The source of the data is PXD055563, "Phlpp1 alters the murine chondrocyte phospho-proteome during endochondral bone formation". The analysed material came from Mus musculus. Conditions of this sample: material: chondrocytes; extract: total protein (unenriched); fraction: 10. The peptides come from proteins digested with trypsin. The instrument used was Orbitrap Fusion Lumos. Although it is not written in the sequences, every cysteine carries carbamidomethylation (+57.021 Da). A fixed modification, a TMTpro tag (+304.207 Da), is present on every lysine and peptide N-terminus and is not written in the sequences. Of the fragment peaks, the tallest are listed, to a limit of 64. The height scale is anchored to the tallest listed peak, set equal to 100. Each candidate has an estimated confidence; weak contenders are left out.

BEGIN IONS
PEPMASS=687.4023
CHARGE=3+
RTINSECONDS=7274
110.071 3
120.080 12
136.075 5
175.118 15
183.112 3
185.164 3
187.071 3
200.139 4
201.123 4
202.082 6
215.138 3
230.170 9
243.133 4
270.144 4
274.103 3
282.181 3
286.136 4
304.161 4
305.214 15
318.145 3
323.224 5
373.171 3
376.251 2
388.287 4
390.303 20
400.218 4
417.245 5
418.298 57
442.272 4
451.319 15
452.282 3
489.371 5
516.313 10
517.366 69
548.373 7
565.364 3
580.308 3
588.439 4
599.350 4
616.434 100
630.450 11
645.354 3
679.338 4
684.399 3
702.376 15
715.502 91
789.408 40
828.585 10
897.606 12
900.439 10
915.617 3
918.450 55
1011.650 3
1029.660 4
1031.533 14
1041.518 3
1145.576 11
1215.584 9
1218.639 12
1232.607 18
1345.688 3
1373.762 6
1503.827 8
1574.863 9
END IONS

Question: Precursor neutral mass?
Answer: In daltons, 2059.185, from (m/z − 1.00728) × 3.

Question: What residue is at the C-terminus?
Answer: R = arginine.

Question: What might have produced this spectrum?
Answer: LVVVISNIESGEVLER
Probability: 99%
Other contenders: -

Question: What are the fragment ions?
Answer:
y1 175.118
int IS-H2O 183.112
int GE 187.071
int IS 201.123
int SN 202.082
int IE-CO 215.138
int IE 243.133
int ESG 274.103
y2 304.161
cleaved tag 305.214
int SGEV 373.171
a1 390.303
y3-NH3 400.218
y3 417.245
b1 418.298
a2 489.371
y4 516.313
b2 517.366
a3 588.439
b3 616.434
y5 645.354
y6 702.376
b4 715.502
y7 789.408
b5 828.585
b6-H2O 897.606
y8-H2O 900.439
b6 915.617
y8 918.450
b7-H2O 1011.650
b7 1029.660
y9 1031.533
y10 1145.576
y11-NH3 1215.584
y11 1232.607
y12 1345.688

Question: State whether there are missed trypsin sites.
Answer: Zero missed sites.

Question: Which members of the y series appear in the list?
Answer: y1, y2, y3, y4, y5, y6, y7, y8, y9, y10, y11 and y12.

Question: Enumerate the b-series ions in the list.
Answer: b1, b2, b3, b4, b5, b6 and b7.

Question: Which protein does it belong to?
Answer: Mitotic spindle assembly checkpoint protein MAD2A (Mad2l1, Q9Z1B5), residues 84 to 99.